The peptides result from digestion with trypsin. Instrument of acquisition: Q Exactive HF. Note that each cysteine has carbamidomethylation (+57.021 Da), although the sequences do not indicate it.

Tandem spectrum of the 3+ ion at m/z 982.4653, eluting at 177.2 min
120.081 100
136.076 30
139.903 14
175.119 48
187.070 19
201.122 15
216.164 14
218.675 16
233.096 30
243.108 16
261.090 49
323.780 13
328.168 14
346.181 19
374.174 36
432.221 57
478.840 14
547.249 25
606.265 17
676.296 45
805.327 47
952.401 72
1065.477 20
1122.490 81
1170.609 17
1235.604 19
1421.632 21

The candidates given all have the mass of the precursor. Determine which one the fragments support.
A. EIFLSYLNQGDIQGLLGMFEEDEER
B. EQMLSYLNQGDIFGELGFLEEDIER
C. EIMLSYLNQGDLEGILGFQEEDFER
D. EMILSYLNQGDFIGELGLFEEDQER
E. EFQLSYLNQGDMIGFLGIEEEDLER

D, i.e. EMILSYLNQGDFIGELGLFEEDQER.

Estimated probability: 99%
Fragment assignments: 120.081 F immonium | 136.076 Y immonium | 175.119 y1 | 187.070 int GE | 201.122 int LS | 233.096 a2 | 243.108 int NQ | 261.090 b2 | 346.181 a3 | 374.174 b3 | 432.221 y3 | 547.249 y4 | 676.296 y5 | 805.327 y6 | 952.401 y7 | 1065.477 y8 | 1122.490 y9 | 1235.604 y10 | 1421.632 y12